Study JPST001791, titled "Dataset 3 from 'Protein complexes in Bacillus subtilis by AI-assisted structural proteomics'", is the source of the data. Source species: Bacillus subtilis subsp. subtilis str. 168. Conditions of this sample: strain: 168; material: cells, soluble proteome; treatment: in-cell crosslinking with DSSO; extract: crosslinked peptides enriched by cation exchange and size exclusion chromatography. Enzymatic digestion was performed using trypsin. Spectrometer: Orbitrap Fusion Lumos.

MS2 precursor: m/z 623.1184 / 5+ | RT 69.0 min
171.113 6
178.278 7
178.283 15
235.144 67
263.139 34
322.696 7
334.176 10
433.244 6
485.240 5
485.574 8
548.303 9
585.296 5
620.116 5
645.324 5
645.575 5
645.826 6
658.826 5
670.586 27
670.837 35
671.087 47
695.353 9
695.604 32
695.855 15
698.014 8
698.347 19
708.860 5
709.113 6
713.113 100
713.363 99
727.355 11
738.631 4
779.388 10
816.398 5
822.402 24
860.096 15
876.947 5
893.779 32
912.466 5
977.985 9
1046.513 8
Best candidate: YVAVTLEMIHMASLVHDDVIDDAELRR, almost certain, 99%
Molecular formula: C135H219N37O43S2
Precursor mass error: +0.9 ppm
Matched intensity: 39%
Bonds covered: 13 of 26
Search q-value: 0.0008
Source protein: Heptaprenyl diphosphate synthase component 2 (hepT, P31114)
Organism: Bacillus subtilis
Ion assignments: y5^2+ = 322.696 | y11^2+ = 658.826 | y12^2+ = 727.355 | y12^3+ = 485.240 | y15^2+ = 876.947 | y16^2+ = 912.466 | y17^2+ = 977.985 | y18^2+ = 1046.513 | y18^3+ = 698.014 | y20^3+ = 779.388 | y21^3+ = 822.402 | y22^3+ = 860.096 | y23^3+ = 893.779 | b2 = 263.139 | b3 = 334.176 | b4 = 433.244 | a2 = 235.144 | y12^3+ iso1 = 485.574 | y18^3+ iso1 = 698.347